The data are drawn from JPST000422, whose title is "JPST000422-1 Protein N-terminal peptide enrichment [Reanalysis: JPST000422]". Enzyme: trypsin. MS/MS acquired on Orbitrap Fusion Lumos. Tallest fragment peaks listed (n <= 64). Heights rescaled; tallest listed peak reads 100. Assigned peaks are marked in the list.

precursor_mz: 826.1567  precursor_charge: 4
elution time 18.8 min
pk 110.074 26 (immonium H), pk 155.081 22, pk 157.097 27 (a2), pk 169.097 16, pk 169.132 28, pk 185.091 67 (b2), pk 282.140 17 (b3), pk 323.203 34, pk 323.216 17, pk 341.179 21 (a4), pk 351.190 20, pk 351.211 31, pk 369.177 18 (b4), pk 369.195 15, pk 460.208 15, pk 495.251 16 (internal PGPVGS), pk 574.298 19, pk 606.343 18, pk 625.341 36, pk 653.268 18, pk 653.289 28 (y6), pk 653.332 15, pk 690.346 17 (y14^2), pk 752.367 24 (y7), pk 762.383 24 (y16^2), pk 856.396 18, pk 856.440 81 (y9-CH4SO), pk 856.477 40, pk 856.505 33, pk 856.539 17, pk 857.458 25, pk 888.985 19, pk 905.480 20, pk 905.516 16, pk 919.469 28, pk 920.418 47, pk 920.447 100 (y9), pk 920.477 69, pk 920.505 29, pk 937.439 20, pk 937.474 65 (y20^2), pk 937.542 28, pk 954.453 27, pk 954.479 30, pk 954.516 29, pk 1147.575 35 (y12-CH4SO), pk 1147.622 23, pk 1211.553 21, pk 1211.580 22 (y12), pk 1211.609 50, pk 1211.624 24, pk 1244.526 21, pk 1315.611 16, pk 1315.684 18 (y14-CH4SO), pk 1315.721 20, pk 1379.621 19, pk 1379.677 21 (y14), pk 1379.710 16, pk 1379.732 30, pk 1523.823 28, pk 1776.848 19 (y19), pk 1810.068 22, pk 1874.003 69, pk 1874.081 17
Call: [Acetyl]-AAPSPSGGGGSGGGSGSGTPGPVGSPAPGHPAVSSM[Oxidation]QGK (prob. 90%)
Modifications: acetylation on the N-terminus and oxidation on M36
Chemical formula: C135H213N43O52S
Calculated mass: 3300.5065 Da
Share of listed intensity explained: 35%
Bonds covered: 11 of 38
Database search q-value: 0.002
Precursor neutral mass: 3300.598 Da